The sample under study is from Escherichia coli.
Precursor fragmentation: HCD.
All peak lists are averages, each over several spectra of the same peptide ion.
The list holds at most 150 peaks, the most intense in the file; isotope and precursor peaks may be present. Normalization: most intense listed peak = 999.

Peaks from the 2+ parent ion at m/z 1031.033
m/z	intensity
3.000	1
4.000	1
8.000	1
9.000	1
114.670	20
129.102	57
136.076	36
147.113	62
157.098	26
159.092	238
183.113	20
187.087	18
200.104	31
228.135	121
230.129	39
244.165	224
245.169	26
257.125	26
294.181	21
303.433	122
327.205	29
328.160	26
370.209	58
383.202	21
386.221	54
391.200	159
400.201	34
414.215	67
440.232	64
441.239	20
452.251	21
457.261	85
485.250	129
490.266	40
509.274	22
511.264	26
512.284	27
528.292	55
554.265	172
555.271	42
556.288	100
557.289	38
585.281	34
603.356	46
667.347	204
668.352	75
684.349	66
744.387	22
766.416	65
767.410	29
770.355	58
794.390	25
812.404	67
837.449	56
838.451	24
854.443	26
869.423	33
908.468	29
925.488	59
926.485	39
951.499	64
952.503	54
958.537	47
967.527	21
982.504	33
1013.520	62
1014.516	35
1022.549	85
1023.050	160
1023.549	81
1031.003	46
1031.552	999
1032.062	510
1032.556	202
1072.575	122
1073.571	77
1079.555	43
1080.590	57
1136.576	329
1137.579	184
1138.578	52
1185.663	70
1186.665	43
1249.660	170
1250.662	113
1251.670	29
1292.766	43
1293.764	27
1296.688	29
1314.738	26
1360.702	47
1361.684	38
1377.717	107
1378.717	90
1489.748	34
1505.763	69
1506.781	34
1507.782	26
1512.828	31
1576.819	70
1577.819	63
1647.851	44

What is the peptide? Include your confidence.
* GVAWAAQQLGQNAVIYM(ox)PK	0.99

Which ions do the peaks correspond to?
a2 = 129.102; imm(Y) = 136.076; y1 = 147.113; b2 = 157.098; imm(W) = 159.092; int(AQ) = 200.104; b3 = 228.135; y2 = 244.165; y2 M+1 = 245.169; int(QQ) = 257.125; y3-CH4SO = 327.205; int(AQQ) = 328.160; int(QQL) = 370.209; a4 = 386.221; y3 = 391.200; int(AWAA) = 400.201; b4 = 414.215; int(AQQL) = 441.239; a5 = 457.261; b5 = 485.250; y4-CH4SO = 490.266; a6 = 528.292; y4 = 554.265; y4 M+1 = 555.271; b6 = 556.288; b6 M+1 = 557.289; y5-CH4SO = 603.356; y5 = 667.347; y5 M+1 = 668.352; b7 = 684.349; y6 = 766.416; y6 M+1 = 767.410; b8-H2O = 794.390; b8 = 812.404; y7 = 837.449; y7 M+1 = 838.451; b9-NH3 = 908.468; b9 = 925.488; b9 M+1 = 926.485; y8 = 951.499; y8 M+1 = 952.503; b10 = 982.504; y10-CH4SO = 1072.575; y10-CH4SO M+1 = 1073.571; y9 = 1079.555; y10 = 1136.576; y10 M+1 = 1137.579; y10 M+2 = 1138.578; y11-CH4SO = 1185.663; y11-CH4SO M+1 = 1186.665; y11 = 1249.660; y11 M+1 = 1250.662; y11 M+2 = 1251.670; y12-NH3 = 1360.702; y12-NH3 M+1 = 1361.684; y12 = 1377.717; y12 M+1 = 1378.717; y14-CH4SO = 1512.828; y14 = 1576.819; y14 M+1 = 1577.819; y15 = 1647.851

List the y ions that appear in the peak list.
y1, y2, y3, y4, y5, y6, y7, y8, y9, y10, y11, y12, y14 and y15.

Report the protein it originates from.
Diaminopropionate ammonia-lyase (ygeX, P66899), residues 126 to 144.

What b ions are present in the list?
b2, b3, b4, b5, b6, b7, b8, b9 and b10.